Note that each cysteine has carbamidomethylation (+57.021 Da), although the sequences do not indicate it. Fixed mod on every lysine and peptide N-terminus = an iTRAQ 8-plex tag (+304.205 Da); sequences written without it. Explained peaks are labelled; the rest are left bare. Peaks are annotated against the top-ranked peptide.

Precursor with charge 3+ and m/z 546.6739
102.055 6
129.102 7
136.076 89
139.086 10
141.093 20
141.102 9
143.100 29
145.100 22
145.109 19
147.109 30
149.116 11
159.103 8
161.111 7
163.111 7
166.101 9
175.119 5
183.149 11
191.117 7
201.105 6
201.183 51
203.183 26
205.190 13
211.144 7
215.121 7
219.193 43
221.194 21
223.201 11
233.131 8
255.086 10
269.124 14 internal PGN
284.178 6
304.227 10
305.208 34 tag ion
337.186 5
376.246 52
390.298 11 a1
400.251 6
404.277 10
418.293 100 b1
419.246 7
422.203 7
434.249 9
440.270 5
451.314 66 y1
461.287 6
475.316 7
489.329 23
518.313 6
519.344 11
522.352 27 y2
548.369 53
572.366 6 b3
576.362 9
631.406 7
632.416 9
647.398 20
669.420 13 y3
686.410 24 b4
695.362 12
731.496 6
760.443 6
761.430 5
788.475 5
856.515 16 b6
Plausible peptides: {"LPGNLGLFAK": "90%"}
Chemical formula: C63[13C]14H128N18[15N]2O18
Monoisotopic mass: 1637.0126 Da
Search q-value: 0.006
From protein: Protein kinase domain-containing protein (MAE_19250, B0JXC0)
Residues: 390-399
Species: Microcystis aeruginosa
Neutral mass: 1637.000 Da
Order taken from the database: P2-G3, L5-G6

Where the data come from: The sample under study is from Microcystis aeruginosa. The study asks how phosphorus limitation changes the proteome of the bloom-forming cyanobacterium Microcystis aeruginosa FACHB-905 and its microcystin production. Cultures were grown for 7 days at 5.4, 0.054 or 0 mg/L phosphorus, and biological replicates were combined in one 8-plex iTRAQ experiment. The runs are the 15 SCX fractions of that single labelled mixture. Experimental condition: strain: FACHB-905; material: cells; medium: BG-11 with varied phosphorus; time: 7 days; mixed conditions: phosphorus 5.4 mg/L (2 replicates), 0.054 mg/L (3 replicates), 0 mg/L (3 replicates); fraction: SCX fraction 5. Digest: trypsin. The spectra come from Q Exactive HF, and fragmentation was by HCD.